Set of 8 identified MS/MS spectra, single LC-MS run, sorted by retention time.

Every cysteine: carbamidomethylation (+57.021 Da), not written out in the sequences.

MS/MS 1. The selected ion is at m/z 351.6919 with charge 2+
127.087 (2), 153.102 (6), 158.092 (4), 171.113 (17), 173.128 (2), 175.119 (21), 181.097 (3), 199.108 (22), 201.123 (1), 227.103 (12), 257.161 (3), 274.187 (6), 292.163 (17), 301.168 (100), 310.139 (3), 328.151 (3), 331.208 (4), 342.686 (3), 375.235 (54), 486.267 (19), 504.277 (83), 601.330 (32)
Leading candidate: TPETVR (99%)
Elemental formula: C29H51N9O11 | Organism: Homo sapiens | Order not fixed by the main ion series: none
Fragment matches: 158.092 y1-NH3, 171.113 a2, 173.128 internal-TV-CO, 175.119 y1, 181.097 b2-H2O, 199.108 b2, 201.123 internal-TV, 227.103 internal-PE, 257.161 y2-NH3, 274.187 y2, 292.163 y5-H2O²⁺, 301.168 y5²⁺, 310.139 b3-H2O, 328.151 b3, 342.686 precursor-H2O²⁺, 375.235 y3, 486.267 y4-H2O, 504.277 y4, 601.330 y5

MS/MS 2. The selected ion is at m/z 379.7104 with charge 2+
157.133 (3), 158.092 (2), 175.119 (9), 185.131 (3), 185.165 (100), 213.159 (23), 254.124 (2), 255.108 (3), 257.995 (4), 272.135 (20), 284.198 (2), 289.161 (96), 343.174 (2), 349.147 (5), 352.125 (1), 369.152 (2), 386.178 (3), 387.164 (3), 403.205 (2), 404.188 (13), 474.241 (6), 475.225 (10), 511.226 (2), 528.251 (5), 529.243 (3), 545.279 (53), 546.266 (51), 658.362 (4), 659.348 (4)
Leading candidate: VIAAN[Deamidated]NR (99%)
Elemental formula: C31H55N11O11 | Organism: Homo sapiens | Order not fixed by the main ion series: none
Fragment matches: 158.092 y1-NH3, 175.119 y1, 185.165 a2, 213.159 b2, 272.135 y2-NH3, 284.198 b3, 289.161 y2, 386.178 y3-H2O, 387.164 y3-NH3, 404.188 y3, 475.225 y4, 546.266 y5, 659.348 y6

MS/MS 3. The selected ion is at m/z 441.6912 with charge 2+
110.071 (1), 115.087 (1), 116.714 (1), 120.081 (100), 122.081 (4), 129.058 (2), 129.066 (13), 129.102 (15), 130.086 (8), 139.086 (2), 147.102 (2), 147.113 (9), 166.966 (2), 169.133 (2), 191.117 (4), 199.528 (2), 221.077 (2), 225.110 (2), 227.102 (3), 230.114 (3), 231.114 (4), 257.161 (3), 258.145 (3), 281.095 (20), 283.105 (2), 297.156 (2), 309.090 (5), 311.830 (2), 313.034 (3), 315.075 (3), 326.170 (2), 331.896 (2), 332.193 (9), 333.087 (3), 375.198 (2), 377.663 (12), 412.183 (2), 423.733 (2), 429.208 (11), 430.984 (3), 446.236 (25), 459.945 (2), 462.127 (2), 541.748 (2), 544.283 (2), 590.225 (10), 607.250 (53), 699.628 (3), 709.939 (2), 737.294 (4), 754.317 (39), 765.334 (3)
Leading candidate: GAFCN[Deamidated]GQK (98%)
Elemental formula: C36H55N11O13S | Organism: Homo sapiens | Order not fixed by the main ion series: G1-A2, C4-N5, G6-Q7
Fragment matches: 120.081 imm. F, 129.066 b2, 129.102 y1-H2O, 130.086 y1-NH3, 147.113 y1, 257.161 y2-H2O, 258.145 y2-NH3, 332.193 y3, 333.087 internal-CN[Deamidated]G, 377.663 y6²⁺, 429.208 y4-H2O, 590.225 y5-NH3, 607.250 y5, 737.294 y6-NH3, 754.317 y6

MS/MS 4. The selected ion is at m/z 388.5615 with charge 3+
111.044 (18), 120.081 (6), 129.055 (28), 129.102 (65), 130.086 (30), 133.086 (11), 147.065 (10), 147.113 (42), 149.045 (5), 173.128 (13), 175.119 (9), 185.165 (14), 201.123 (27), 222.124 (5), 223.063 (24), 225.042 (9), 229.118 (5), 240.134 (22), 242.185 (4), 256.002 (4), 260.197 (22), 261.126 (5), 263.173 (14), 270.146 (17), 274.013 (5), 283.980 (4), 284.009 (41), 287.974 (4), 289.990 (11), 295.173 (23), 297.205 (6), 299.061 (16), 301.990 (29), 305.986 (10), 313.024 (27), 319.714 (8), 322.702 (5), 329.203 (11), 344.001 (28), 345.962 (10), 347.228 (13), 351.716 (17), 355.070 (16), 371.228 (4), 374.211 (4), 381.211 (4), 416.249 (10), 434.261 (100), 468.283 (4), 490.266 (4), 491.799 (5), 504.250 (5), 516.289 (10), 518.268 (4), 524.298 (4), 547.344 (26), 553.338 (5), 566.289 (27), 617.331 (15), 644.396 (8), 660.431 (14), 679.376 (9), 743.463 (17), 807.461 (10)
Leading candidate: VEKM[Oxidation]LISSIK (99%)
Elemental formula: C51H94N12O16S | Organism: Homo sapiens | Order not fixed by the main ion series: V1-E2
Fragment matches: 129.102 y1-H2O, 130.086 y1-NH3, 147.113 y1, 201.123 a2, 229.118 b2, 242.185 y2-H2O, 260.197 y2, 347.228 y3, 374.211 internal-M[Oxidation]LI, 416.249 y4-H2O, 434.261 y4, 468.283 y8²⁺, 504.250 b4, 547.344 y5, 617.331 b5, 660.431 y6, 743.463 y7-CH4SO, 807.461 y7

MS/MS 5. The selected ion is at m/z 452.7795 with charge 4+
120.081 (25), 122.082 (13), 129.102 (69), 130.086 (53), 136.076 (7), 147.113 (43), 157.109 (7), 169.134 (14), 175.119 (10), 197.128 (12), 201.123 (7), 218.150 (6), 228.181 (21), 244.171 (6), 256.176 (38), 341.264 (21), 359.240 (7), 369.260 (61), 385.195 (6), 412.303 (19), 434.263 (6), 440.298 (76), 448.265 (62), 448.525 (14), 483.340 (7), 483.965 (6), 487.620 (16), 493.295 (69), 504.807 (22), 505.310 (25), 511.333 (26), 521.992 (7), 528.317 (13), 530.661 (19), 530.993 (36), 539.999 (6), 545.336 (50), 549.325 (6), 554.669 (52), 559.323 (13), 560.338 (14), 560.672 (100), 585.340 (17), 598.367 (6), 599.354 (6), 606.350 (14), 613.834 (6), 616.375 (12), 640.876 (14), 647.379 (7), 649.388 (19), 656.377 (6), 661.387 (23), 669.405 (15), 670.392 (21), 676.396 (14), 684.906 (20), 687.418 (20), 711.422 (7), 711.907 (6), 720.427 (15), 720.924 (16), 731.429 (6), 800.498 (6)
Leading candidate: RVIAANNRILAERIAK (99%)
Elemental formula: C78H142N28O21 | Organism: Homo sapiens | Order not fixed by the main ion series: R1-V2, N6-R8
Fragment matches: 120.081 b2-NH3²⁺, 129.102 y1-H2O, 130.086 y1-NH3, 147.113 y1, 201.123 y2-NH3, 218.150 y2, 228.181 a2, 244.171 y4²⁺, 256.176 b2, 341.264 a3, 369.260 b3, 385.195 internal-NNR, 412.303 a4, 440.298 b4, 448.265 b8²⁺, 448.525 precursor-NH3⁴⁺, 483.340 a5, 493.295 b13³⁺, 504.807 b9²⁺, 505.310 b9²⁺ iso1, 511.333 b5, 530.993 b14³⁺, 554.669 b15³⁺, 598.367 y5-H2O, 599.354 y5-NH3, 616.375 y5, 640.876 y11-NH3²⁺, 649.388 y11²⁺, 661.387 b12²⁺, 669.405 y6-H2O, 670.392 y6-NH3, 676.396 y12-NH3²⁺, 684.906 y12²⁺, 687.418 y6, 711.422 y13-H2O²⁺, 711.907 y13-NH3²⁺, 720.427 y13²⁺, 720.924 y13²⁺ iso1, 800.498 y7

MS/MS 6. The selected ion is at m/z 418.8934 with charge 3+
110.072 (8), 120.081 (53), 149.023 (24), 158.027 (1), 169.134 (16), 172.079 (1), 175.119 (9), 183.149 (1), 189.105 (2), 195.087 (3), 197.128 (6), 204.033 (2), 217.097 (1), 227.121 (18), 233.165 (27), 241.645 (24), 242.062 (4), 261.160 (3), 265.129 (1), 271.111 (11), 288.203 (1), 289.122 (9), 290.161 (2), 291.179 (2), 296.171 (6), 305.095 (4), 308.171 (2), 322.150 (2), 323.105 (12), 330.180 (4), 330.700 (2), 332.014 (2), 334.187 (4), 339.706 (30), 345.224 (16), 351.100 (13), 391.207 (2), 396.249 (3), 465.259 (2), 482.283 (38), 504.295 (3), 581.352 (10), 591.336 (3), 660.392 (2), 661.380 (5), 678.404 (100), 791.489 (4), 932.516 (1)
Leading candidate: [Carbamyl]-LFCIPVHGIR (90%)
Elemental formula: C57H91N17O13S | Organism: Homo sapiens | Order not fixed by the main ion series: L1-C3
Fragment matches: 110.072 imm. H, 120.081 imm. F, 169.134 internal-PV-CO, 175.119 y1, 195.087 internal-HG, 197.128 internal-PV, 241.645 y4²⁺, 288.203 y2, 291.179 y5²⁺, 308.171 internal-HGI, 334.187 internal-PVH, 339.706 y6²⁺, 345.224 y3, 391.207 internal-PVHG, 396.249 y7²⁺, 465.259 y4-NH3, 482.283 y4, 504.295 internal-PVHGI, 581.352 y5, 661.380 y6-NH3, 678.404 y6, 791.489 y7

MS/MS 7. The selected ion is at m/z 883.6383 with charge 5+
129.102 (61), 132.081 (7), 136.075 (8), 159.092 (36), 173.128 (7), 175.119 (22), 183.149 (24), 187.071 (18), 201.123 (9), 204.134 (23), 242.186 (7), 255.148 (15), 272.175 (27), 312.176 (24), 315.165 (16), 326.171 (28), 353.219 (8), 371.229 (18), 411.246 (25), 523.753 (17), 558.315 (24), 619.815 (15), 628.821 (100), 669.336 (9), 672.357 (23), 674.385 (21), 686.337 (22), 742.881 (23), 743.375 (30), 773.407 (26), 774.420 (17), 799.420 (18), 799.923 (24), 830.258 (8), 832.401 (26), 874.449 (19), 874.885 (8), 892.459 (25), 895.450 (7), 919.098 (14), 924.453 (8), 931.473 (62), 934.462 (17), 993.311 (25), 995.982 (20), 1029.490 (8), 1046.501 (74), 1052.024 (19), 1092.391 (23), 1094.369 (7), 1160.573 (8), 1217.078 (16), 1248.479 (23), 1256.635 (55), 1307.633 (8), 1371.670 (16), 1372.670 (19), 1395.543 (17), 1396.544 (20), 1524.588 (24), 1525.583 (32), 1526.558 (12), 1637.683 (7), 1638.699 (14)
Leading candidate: YPSHSFIGEESVAAGEKSILTDNPTWIIDPIDGTTNFVHR (90%)
Elemental formula: C198H297N51O64 | Organism: Homo sapiens | Order not fixed by the main ion series: Y1-I7, G8-L20, T21-N23, P24-T25, P30-I31
Fragment matches: 136.075 imm. Y, 159.092 imm. W, 173.128 internal-SI-CO, 175.119 y1, 187.071 internal-GE, 201.123 internal-SI, 312.176 y2, 315.165 internal-GEK, 326.171 internal-IDP, 411.246 y3, 523.753 y9²⁺, 558.315 y4, 619.815 y11-H2O²⁺, 628.821 y11²⁺, 669.336 internal-PSHSFI, 672.357 y5, 686.337 y12²⁺, 742.881 y13²⁺, 773.407 y6, 799.420 y14²⁺, 799.923 y14²⁺ iso1, 832.401 b7, 874.449 y7, 892.459 y15²⁺, 931.473 y8, 934.462 y16-NH3²⁺, 1046.501 y9, 1052.024 b20²⁺, 1217.078 b23²⁺, 1256.635 y11, 1307.633 b25-NH3²⁺, 1371.670 y12, 1372.670 y12 iso1

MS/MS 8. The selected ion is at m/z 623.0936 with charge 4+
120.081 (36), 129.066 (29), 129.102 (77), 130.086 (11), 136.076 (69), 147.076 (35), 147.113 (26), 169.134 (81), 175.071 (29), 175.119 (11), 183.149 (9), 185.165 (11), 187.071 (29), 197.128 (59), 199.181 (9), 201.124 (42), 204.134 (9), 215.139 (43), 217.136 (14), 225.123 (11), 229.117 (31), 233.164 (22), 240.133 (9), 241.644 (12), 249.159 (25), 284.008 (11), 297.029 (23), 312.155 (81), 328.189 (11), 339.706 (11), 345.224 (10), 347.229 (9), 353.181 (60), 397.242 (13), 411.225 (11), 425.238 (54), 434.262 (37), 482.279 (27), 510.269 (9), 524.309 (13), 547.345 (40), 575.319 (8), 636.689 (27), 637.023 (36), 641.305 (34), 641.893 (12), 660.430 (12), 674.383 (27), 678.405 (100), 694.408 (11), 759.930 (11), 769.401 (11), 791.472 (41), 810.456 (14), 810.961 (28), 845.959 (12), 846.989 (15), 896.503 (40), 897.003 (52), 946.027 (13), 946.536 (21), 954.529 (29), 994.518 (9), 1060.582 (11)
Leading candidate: SSPVDLVTATDQKVEKMLISSIK (99%)
Elemental formula: C108H189N27O37S | Organism: Homo sapiens | Order not fixed by the main ion series: P3-L6, T8-A9, D11-K16, S21-I22
Fragment matches: 129.102 y1-H2O, 130.086 y1-NH3, 147.076 a2, 147.113 y1, 175.071 b2, 312.155 internal-PVD, 328.189 internal-VDL, 347.229 y3, 353.181 b4-H2O, 425.238 internal-PVDL, 434.262 y4, 524.309 internal-PVDLV, 547.345 y5, 660.430 y6, 759.930 y13²⁺, 791.472 y7, 810.456 y14²⁺, 896.503 y16²⁺, 897.003 y16²⁺ iso1, 946.027 y17²⁺, 946.536 y17²⁺ iso1

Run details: The analysed material came from Homo sapiens. enzyme=trypsin. MS/MS fragmentation: HCD.